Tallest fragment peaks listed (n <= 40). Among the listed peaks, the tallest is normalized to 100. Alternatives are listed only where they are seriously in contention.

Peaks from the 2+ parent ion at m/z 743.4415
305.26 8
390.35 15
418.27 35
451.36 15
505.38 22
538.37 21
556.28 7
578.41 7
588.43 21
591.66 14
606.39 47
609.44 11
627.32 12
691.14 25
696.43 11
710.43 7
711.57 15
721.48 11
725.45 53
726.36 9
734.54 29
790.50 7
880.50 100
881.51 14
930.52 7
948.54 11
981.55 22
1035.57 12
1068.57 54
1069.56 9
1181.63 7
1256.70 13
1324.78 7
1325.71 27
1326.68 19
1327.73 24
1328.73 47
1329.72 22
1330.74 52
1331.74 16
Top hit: (+304.21)-LSTPSSASK(+304.21)
Estimated confidence: confident
Modifications: a TMTpro tag on the N-terminus and a TMTpro tag on K9
Chemical formula: C52[13C]14H114N12[15N]4O21
Precursor error: -0.7 ppm
Backbone bonds with an ion: 7 of 8
From protein: CD2-associated protein (CD2AP, Q9Y5K6)
Species: Homo sapiens
Order taken from the database: P4-S5
Annotation:
  451.36 y1
  538.37 y2
  609.44 y3
  696.43 y4
  880.50 y6
  981.55 y7
  1068.57 y8
  418.27 b1
  505.38 b2
  606.39 b3
  790.50 b5
  948.54 b7
  1035.57 b8
  588.43 b3-H2O
  930.52 b7-H2O
  390.35 a1
  578.41 a3
  734.54 prec-H2O^2
  881.51 y6+i
  1069.56 y8+i

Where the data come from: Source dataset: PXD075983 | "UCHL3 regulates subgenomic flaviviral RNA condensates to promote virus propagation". Material from Homo sapiens was analysed. The sample: strain: HEK293; material: streptavidin pulldown of cell lysate; extract: biotinylated proteins (BASU proximity labelling, streptavidin enrichment); mixed conditions: ZIKV sfRNA-BoxB or control RNA motif, Zika virus or mock infection. The digesting enzyme was trypsin. The mass spectrometer used was Q Exactive HF, with CID as the fragmentation method. MS2 resolution: low (0.5 m/z tolerance).